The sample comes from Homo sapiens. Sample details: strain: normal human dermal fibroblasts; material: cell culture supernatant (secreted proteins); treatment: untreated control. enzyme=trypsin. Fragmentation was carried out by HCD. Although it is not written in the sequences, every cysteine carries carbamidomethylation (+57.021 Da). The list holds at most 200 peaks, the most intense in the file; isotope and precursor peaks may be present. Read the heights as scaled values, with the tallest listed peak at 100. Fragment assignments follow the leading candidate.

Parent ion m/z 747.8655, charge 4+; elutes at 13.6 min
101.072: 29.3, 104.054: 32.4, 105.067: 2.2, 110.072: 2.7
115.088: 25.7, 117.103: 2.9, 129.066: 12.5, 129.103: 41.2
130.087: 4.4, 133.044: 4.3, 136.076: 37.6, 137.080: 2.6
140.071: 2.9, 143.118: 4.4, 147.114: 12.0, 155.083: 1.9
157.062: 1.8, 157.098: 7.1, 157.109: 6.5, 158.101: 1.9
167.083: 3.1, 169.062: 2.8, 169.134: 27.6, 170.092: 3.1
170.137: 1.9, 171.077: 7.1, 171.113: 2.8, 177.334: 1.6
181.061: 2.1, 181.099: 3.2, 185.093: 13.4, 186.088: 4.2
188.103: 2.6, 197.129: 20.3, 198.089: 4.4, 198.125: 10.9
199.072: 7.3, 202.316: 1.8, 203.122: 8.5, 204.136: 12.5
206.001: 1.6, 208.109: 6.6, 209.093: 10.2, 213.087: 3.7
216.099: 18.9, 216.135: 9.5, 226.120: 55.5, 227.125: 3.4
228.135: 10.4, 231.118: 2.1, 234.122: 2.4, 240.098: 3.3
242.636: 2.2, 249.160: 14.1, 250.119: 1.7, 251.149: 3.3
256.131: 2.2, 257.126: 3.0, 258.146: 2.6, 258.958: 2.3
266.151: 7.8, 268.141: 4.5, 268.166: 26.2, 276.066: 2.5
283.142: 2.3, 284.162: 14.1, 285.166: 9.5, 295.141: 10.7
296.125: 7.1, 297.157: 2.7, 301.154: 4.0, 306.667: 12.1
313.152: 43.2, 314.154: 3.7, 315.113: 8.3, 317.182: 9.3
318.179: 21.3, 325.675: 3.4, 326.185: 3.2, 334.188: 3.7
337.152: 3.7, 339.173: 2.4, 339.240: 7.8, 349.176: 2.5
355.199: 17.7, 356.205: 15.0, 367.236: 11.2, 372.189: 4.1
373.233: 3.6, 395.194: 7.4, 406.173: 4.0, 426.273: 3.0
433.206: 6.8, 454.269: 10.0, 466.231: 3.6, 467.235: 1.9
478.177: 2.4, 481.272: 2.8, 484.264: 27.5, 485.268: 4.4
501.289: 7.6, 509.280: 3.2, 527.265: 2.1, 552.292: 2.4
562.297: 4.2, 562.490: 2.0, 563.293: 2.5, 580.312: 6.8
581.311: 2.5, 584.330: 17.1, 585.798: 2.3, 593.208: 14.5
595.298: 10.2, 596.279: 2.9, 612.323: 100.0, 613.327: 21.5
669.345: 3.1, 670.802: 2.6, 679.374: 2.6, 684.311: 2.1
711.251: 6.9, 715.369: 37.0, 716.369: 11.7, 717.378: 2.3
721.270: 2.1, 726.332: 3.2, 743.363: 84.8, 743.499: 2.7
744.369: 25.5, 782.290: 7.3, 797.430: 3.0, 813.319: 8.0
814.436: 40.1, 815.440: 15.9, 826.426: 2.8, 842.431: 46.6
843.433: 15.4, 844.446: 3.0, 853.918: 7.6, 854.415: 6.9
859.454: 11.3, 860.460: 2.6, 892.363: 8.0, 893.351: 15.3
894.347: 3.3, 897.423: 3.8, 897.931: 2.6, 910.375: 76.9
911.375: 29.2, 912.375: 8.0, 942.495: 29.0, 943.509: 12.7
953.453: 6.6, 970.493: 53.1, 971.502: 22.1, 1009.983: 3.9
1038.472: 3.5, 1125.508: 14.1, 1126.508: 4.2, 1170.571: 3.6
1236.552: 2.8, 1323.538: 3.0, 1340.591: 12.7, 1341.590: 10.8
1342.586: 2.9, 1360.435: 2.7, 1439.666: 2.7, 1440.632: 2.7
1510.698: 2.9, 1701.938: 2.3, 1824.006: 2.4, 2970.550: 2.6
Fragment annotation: [(147.114, "y1"), (204.136, "y2"), (318.179, "y3"), (433.206, "y4"), (596.279, "y5"), (813.319, "y7"), (910.375, "y8"), (1038.472, "y9"), (1125.508, "y10"), (1340.591, "y12"), (670.802, "y12++"), (1439.666, "y13"), (1510.698, "y14"), (853.918, "y16++"), (897.423, "y17++"), (1009.983, "y19++"), (484.264, "b4"), (242.636, "b4++"), (612.323, "b5"), (306.667, "b5++"), (743.363, "b6"), (372.189, "b6++"), (842.431, "b7"), (970.493, "b8"), (129.103, "y1-H2O"), (130.087, "y1-NH3"), (301.154, "y3-NH3"), (892.363, "y8-H2O"), (893.351, "y8-NH3"), (1236.552, "y11-NH3"), (268.141, "b2-NH3"), (339.173, "b3-NH3"), (170.092, "b3-NH3++"), (234.122, "b4-NH3++"), (595.298, "b5-NH3"), (726.332, "b6-NH3"), (953.453, "b8-NH3"), (859.454, "b16-H2O++"), (584.330, "a5"), (715.369, "a6"), (814.436, "a7"), (942.495, "a8"), (143.118, "internal-VA-CO"), (155.083, "internal-PG"), (157.098, "internal-SP-CO"), (167.083, "internal-SP-H2O"), (169.134, "internal-PV-CO"), (171.113, "internal-VA"), (185.093, "internal-SP"), (188.103, "internal-QS-CO"), (197.129, "internal-PV"), (198.089, "internal-QS-H2O"), (198.125, "internal-QP-CO"), (203.122, "internal-MV-CO"), (216.099, "internal-QS"), (216.135, "internal-SK"), (226.120, "internal-QP"), (228.135, "internal-VQ"), (231.118, "internal-MV"), (257.126, "internal-QQ"), (258.146, "internal-AVS"), (266.151, "internal-SPV-H2O"), (268.166, "internal-PVA"), (284.162, "internal-SPV"), (295.141, "internal-PQS-H2O"), (313.152, "internal-PQS"), (315.113, "internal-PGC"), (355.199, "internal-SPVA"), (367.236, "internal-PVAV"), (454.269, "internal-PVAVS"), (478.177, "internal-PGCY"), (580.312, "internal-PQSPVA"), (593.208, "internal-PGCYD"), (101.072, "imm. Q"), (104.054, "imm. M"), (133.044, "imm. C(cam)"), (136.076, "imm. Y"), (137.080, "imm. Y M+1"), (158.101, "internal-SP-CO M+1"), (170.137, "internal-PV-CO M+1"), (227.125, "internal-QP M+1"), (314.154, "internal-PQS M+1"), (485.268, "b4 M+1"), (581.311, "internal-PQSPVA M+1"), (613.327, "b5 M+1"), (716.369, "a6 M+1"), (717.378, "a6 M+2"), (744.369, "b6 M+1"), (815.440, "a7 M+1"), (843.433, "b7 M+1"), (854.415, "y16++ M+1"), (894.347, "y8-NH3 M+1"), (897.931, "y17++ M+1"), (911.375, "y8 M+1"), (912.375, "y8 M+2"), (971.502, "b8 M+1"), (1126.508, "y10 M+1"), (1341.590, "y12 M+1"), (1342.586, "y12 M+2")]
Best candidate: RQAQQMVQPQSPVAVSQSKPGCYDNGK 0.99
Modified residues: only the fixed ones
Chemical formula: C124H202N40O42S2
Calculated mass: 2987.4342 Da
Precursor mass error: -0.4 ppm
Explained intensity: 81%